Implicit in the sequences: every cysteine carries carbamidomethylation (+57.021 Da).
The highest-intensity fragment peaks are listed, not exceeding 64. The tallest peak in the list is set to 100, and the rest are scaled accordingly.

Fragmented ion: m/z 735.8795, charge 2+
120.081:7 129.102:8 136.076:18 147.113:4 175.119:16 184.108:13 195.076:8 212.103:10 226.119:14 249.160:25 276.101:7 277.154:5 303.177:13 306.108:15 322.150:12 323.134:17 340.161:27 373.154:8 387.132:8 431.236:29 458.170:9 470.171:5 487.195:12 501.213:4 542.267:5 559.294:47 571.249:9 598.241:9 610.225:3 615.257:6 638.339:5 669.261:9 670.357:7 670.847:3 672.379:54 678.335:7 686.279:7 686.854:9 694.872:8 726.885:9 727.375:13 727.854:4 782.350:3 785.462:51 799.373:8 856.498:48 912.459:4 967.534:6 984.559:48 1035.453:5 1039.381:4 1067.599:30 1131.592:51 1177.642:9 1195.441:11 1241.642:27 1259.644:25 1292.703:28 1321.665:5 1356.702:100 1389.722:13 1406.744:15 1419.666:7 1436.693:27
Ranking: {"NPQM[Oxidation]QALLQQQR": "confident"}
Calculated mass: 1469.7409 Da
Intensity explained: 70%
Bonds covered: 11 of 11
Measured neutral mass: 1469.744 Da
Stretches of unproven order: none
Fragment matches: y1 at 175.119, y2 at 303.177, y3 at 431.236, y4 at 559.294, y5 at 672.379, y6 at 785.462, y7 at 856.498, y8 at 984.559, y9 at 1131.592, y10 at 1259.644, y11 at 1356.702, b2 at 212.103, b3 at 340.161, b4 at 487.195, b5 at 615.257, b7 at 799.373, b8 at 912.459, y4-NH3 at 542.267, y8-NH3 at 967.534, y9-CH4SO at 1067.599, y11-CH4SO at 1292.703, b2-NH3 at 195.076, b3-H2O at 322.150, b3-NH3 at 323.134, b4-NH3 at 470.171, b6-NH3 at 669.261, b7-NH3 at 782.350, a2 at 184.108, int(PQ) at 226.119, int(QM[Oxidation]) at 276.101, int(PQM[Oxidation]) at 373.154, int(PQM[Oxidation]Q) at 501.213

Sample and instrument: Taxonomy: Arabidopsis thaliana. Sample details: strain: Col-0; material: root; treatment: biotin 150 µM, 1 h; extract: streptavidin pull-down of biotinylated proteins. Protease: trypsin. Source instrument: Q Exactive HF. Fragments with a clear isotope pattern were recalculated as singly charged ions.